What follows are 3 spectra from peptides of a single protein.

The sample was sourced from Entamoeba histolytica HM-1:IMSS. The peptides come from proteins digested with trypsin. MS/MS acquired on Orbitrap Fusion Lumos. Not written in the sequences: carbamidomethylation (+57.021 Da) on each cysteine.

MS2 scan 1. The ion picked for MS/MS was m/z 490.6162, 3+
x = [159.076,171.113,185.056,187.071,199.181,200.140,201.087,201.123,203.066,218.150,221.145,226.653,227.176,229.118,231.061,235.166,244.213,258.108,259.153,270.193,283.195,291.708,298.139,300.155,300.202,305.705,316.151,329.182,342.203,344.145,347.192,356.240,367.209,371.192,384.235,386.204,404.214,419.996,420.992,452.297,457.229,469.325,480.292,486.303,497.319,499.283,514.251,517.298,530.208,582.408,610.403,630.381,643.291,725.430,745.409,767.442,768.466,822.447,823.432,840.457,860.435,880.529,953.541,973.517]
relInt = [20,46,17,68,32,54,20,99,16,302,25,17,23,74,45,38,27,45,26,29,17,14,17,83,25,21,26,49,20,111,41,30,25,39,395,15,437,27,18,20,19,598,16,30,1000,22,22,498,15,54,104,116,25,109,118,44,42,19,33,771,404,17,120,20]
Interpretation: RLNIIDDILGEAK
Match probability: 99%
Assigned peaks:
ion	m/z
internal GE-CO	159.076
internal LG	171.113
internal GE	187.071
internal II-CO	199.181
y2-H2O	200.140
internal EA	201.087
y2-NH3	201.123
internal DD-CO	203.066
y2	218.150
internal II	227.176
internal ID	229.118
internal DD	231.061
internal GEA	258.108
y5++	259.153
b2	270.193
internal LGE	300.155
b5++	305.705
y3-H2O	329.182
internal IID	342.203
internal IDD	344.145
y3	347.192
a3	356.240
b3-NH3	367.209
internal LGEA	371.192
b3	384.235
y4-H2O	386.204
y4	404.214
internal IIDD	457.229
a4	469.325
b4-NH3	480.292
b4	497.319
y5-H2O	499.283
y5	517.298
a5	582.408
b5	610.403
y6	630.381
b6	725.430
y7	745.409
b7-H2O	822.447
b7-NH3	823.432
b7	840.457
y8	860.435
b8	953.541
y9	973.517

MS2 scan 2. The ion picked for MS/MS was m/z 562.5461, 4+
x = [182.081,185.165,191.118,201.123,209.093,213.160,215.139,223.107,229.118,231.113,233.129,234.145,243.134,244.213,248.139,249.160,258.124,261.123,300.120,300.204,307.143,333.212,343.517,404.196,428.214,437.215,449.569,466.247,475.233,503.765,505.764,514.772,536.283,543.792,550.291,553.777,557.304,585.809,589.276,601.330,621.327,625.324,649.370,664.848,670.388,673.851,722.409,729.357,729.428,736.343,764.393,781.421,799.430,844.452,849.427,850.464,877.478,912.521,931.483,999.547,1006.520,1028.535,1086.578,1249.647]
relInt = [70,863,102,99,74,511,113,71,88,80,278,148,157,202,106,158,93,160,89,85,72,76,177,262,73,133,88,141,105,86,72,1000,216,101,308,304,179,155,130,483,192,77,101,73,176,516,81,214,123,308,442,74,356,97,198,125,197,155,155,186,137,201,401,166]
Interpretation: IDHAVLDLEAAAPSDKPEISR
Match probability: 99%
Assigned peaks:
ion	m/z
a2	201.123
b2	229.118
internal PSD	300.120
y9+++	343.517
internal PSDK	428.214
b4	437.215
y8++	466.247
b9++	503.765
y9-H2O++	505.764
y9++	514.772
b5	536.283
y10++	550.291
y11++	585.809
y5	601.330
y12++	621.327
b6	649.370
y6	729.428
b7	764.393
y7	844.452
b8	877.478
y8	931.483
b9	1006.520
y9	1028.535
Probable second peptide in the scan: VLEPYSSIELSHVSK/3 at m/z 563.30, with b2 213.160, y2 234.145, y3 333.212, y5 557.304, y6 670.388, y7 799.430, y9 999.547, y10 1086.578, y11 1249.647

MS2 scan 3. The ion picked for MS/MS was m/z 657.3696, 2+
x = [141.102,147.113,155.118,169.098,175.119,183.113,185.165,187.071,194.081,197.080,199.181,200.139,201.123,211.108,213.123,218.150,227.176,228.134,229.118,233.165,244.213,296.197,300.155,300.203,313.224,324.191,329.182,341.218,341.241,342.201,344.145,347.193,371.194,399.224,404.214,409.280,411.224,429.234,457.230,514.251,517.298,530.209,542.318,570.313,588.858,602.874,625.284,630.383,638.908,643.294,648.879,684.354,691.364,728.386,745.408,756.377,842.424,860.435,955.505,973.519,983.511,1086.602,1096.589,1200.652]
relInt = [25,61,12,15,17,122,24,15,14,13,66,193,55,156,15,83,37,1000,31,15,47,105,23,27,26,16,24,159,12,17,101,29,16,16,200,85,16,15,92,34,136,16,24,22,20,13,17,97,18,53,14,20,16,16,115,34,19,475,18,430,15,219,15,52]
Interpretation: LNIIDDILGEAK
Match probability: 99%
Assigned peaks:
ion	m/z
y1	147.113
internal GE	187.071
internal II-CO	199.181
a2	200.139
y2-NH3	201.123
b2-NH3	211.108
y2	218.150
internal II	227.176
b2	228.134
internal ID	229.118
internal LGE	300.155
a3	313.224
b3-NH3	324.191
y3-H2O	329.182
b3	341.218
internal IID	342.201
internal IDD	344.145
y3	347.193
internal LGEA	371.194
internal DILG	399.224
y4	404.214
internal IIDD	457.230
y5	517.298
y6	630.383
b6	684.354
y7-NH3	728.386
y7	745.408
y8-H2O	842.424
y8	860.435
y9-H2O	955.505
y9	973.519
y10	1086.602
b10	1096.589
y11	1200.652

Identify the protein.
Axoneme-associated protein mst101 (EHI_110740, C4LUC1).

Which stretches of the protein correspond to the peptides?
IDHAVLDLEAAAPSDKPEISR (53-73), RLNIIDDILGEAK (120-132), LNIIDDILGEAK (121-132).

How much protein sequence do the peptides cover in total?
Sequence coverage: 34/863 residues, 4%.